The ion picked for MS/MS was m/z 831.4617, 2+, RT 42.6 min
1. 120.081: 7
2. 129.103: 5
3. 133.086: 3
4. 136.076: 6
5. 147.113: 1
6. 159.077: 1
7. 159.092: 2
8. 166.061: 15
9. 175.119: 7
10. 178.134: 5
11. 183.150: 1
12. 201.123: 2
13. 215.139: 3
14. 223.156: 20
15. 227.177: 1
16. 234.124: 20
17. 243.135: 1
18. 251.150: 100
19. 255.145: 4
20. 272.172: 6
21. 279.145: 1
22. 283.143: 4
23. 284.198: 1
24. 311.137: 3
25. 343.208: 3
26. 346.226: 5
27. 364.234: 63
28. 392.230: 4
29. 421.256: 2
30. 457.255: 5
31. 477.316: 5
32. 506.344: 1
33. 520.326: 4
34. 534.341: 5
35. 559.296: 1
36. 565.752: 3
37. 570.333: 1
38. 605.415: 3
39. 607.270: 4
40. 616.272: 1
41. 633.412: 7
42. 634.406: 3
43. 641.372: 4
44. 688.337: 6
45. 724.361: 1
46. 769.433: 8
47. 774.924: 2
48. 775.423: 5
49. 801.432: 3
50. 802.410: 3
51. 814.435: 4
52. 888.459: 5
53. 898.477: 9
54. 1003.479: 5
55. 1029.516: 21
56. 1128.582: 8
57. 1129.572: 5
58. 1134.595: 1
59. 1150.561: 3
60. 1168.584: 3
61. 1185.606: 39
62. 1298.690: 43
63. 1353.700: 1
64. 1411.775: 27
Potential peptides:
#1 LHILGVMEQAINAPR, 0.99
PTMs: none
Formula: C73H124N22O20S
Mass error: +0.3 ppm
Intensity explained: 74%
Backbone bonds with an ion: 14 of 14
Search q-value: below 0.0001
Order not shown by the fragments: none
Fragment assignments: 175.119 [y1], 223.156 [a2], 227.177 [int IL], 251.150 [b2], 255.145 [y2-NH3], 272.172 [y2], 284.198 [int ILG], 343.208 [y3], 346.226 [b3-H2O], 364.234 [b3], 421.256 [int HILG], 457.255 [y4], 477.316 [b4], 506.344 [a5], 534.341 [b5], 570.333 [y5], 605.415 [a6], 633.412 [b6], 641.372 [y6], 769.433 [y7], 774.924 [y14 2+], 898.477 [y8], 1029.516 [y9], 1128.582 [y10], 1168.584 [y11-NH3], 1185.606 [y11], 1298.690 [y12], 1411.775 [y13]

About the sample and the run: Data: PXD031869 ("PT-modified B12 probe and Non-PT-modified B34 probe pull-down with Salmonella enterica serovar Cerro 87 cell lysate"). Species of origin: Salmonella enterica subsp. enterica serovar Cerro. Conditions of this sample: strain: Cerro 87; material: cell lysate pull-down; medium: LB; treatment: PT-modified DNA probe B12 pull-down. The peptides result from digestion with trypsin. MS instrument: Q Exactive.